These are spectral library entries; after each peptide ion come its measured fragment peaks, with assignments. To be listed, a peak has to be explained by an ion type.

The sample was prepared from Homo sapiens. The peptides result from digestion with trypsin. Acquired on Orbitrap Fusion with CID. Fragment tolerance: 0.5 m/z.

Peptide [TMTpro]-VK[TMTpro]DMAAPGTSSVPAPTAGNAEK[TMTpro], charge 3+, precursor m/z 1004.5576
451.30 44 y1
476.44 76 b3^2
546.32 116 y8^2
577.39 54 b5^2
580.41 42 y2
612.92 142 b6^2
630.46 288 y10^2
651.39 37 y3
740.62 85 b9^2
784.04 90 b10^2
818.38 137 b11-H2O^2
822.58 76 y5
827.52 176 b11^2
867.94 607 b12-H2O^2
877.15 999 b12^2
893.61 45 y6
894.59 226 y16^2
951.78 54 b3
961.19 280 b14^2
1091.62 222 y8
1092.66 45 y8 iso1
1095.77 61 b17^2
1153.67 49 b5
1224.77 252 b6
1225.77 72 b6 iso1
1259.75 974 y10
1260.75 316 y10 iso1
1358.79 39 y11
1753.03 148 b12
1753.97 55 b12 iso1
1787.98 36 y16
Match confidence: 99%

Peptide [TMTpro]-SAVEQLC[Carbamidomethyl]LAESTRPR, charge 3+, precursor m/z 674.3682
272.22 51 y2
308.77 67 y5^2
466.82 123 b6^2
562.39 125 b3
599.44 70 y5-NH3
665.72 140 y11^2
668.55 172 parent-H2O^3
691.44 72 b4
728.34 69 y6-NH3
799.45 111 y7-NH3
800.50 52 y7-NH3 iso1
802.42 104 b5-NH3
819.53 148 b5
875.76 211 b13^2
912.61 55 y8-NH3
923.82 98 b14^2
932.82 999 b6
Match confidence: 99%

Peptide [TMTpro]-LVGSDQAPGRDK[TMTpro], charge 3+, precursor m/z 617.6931
418.34 107 b1
438.87 46 y5^2
451.33 121 y1
517.44 88 b2
538.46 999 y7^2
566.35 43 y2
596.08 101 y8^2
667.99 93 y10^2
701.21 137 b11^2
717.50 163 y11^2
776.49 432 b5
777.53 147 b5 iso1
975.58 52 b7
Match confidence: 99%

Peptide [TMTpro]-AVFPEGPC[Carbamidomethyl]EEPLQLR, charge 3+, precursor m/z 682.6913
475.33 159 b2
571.40 813 y9^2
600.05 999 y10^2
622.37 758 b3
623.33 342 b3 iso1
626.43 613 y5
627.40 195 y5 iso1
646.30 141 b9^2
710.91 121 b10^2
713.10 598 y12^2
755.45 240 y6
848.48 599 b5
849.59 175 b5 iso1
884.47 187 y7
905.54 430 b6
936.76 275 b14^2
Match confidence: 99%